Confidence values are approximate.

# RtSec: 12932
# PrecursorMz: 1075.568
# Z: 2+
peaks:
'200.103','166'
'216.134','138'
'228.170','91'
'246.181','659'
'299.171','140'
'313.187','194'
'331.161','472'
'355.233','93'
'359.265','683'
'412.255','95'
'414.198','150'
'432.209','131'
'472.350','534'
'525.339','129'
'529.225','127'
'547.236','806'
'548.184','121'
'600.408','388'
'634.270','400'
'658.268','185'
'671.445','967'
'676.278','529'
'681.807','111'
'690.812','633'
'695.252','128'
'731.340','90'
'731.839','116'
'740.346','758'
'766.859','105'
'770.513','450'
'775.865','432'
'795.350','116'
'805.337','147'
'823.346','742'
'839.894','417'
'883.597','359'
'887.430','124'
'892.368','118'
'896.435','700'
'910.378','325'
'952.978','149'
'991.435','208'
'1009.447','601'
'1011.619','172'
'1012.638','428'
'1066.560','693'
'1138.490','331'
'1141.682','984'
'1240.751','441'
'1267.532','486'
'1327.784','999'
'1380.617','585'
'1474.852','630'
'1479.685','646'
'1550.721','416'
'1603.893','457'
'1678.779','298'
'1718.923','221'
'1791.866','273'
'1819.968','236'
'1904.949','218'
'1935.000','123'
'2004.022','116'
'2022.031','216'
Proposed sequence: KSDTDEFSVEELVAQLLVK
Confidence in the match: confident
Cleavages seen: 18 of 18
From protein: Hypoxia up-regulated protein 1 (Grp170, O46067)
Location: 125-143
Taxon: Drosophila melanogaster
Residues whose order the peaks leave open: none
Annotated peaks: 246.181 -> y2, 359.265 -> y3, 472.350 -> y4, 600.408 -> y5, 671.445 -> y6, 770.513 -> y7, 883.597 -> y8, 1012.638 -> y9, 1141.682 -> y10, 1240.751 -> y11, 1327.784 -> y12, 1474.852 -> y13, 1603.893 -> y14, 1718.923 -> y15, 1819.968 -> y16, 1935.000 -> y17, 2022.031 -> y18, 216.134 -> b2, 331.161 -> b3, 432.209 -> b4, 547.236 -> b5, 676.278 -> b6, 823.346 -> b7, 910.378 -> b8, 1009.447 -> b9, 1138.490 -> b10, 1267.532 -> b11, 634.270 -> b11(2+), 1380.617 -> b12, 690.812 -> b12(2+), 1479.685 -> b13, 740.346 -> b13(2+), 1550.721 -> b14, 775.865 -> b14(2+), 1678.779 -> b15, 839.894 -> b15(2+), 1791.866 -> b16, 896.435 -> b16(2+), 1904.949 -> b17, 952.978 -> b17(2+), 2004.022 -> b18, 228.170 -> y2-H2O, 414.198 -> b4-H2O, 529.225 -> b5-H2O, 658.268 -> b6-H2O, 805.337 -> b7-H2O, 892.368 -> b8-H2O, 991.435 -> b9-H2O, 681.807 -> b12-H2O(2+), 731.340 -> b13-H2O(2+), 731.839 -> b13-NH3(2+), 766.859 -> b14-H2O(2+), 887.430 -> b16-H2O(2+), 795.350 -> a7, 1066.560 -> prec-H2O(2+), 200.103 -> internal AQ, 299.171 -> internal VAQ, 313.187 -> internal AQL, 355.233 -> internal QLL, 412.255 -> internal LVAQ

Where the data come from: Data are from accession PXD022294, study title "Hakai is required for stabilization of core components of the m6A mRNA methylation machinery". Organism(s): Drosophila melanogaster. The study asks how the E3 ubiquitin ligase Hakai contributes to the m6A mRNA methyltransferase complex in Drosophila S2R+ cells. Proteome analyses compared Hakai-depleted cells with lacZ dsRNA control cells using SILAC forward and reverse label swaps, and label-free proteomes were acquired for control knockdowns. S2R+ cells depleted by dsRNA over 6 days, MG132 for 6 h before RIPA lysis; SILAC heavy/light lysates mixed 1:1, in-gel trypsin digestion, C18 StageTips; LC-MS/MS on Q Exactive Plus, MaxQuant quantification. Sample details: strain: S2R+; material: cells; genotype: control knockdown (lacZ dsRNA). The digest was prepared with trypsin. Instrument = Q Exactive Plus; fragmentation = HCD.